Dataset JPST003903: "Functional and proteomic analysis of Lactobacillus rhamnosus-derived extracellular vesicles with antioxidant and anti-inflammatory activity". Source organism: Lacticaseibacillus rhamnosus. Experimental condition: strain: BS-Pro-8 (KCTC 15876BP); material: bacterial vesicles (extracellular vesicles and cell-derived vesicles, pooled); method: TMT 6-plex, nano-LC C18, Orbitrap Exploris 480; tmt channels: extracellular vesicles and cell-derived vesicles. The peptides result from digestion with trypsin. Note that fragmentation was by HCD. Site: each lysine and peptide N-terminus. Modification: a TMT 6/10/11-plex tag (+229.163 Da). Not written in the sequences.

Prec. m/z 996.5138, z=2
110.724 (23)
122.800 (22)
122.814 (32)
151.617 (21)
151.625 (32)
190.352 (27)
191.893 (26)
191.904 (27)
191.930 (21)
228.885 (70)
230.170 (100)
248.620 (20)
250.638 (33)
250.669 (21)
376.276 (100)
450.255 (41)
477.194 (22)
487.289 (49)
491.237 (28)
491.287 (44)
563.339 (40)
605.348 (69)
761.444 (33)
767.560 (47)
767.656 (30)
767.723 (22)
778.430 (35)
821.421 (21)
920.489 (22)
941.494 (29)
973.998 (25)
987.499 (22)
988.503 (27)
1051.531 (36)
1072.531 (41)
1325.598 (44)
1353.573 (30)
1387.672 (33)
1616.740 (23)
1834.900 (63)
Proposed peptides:
  GYLSQYMVTDNDK (confidence 0.99)
PTMs: only the fixed ones | Chemical formula: C82[13C]8H140N18[15N]2O28S | Calculated monoisotopic mass: 1991.0076 Da | Precursor mass error: +2.7 ppm | Bonds covered: 8 of 12 | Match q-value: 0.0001 | Stretches of unproven order: G1-Y2, S4-Q5, T9-D10, N11-D12
Ion assignments: [(376.276, "y1+"), (605.348, "y3+"), (821.421, "y5+"), (920.489, "y6+"), (1051.531, "y7+"), (450.255, "b2+"), (563.339, "b3+"), (778.430, "b5+"), (941.494, "b6+"), (1072.531, "b7+"), (1387.672, "b10+"), (1616.740, "b12+"), (987.499, "precursor-H2O++"), (230.170, "intact tag")]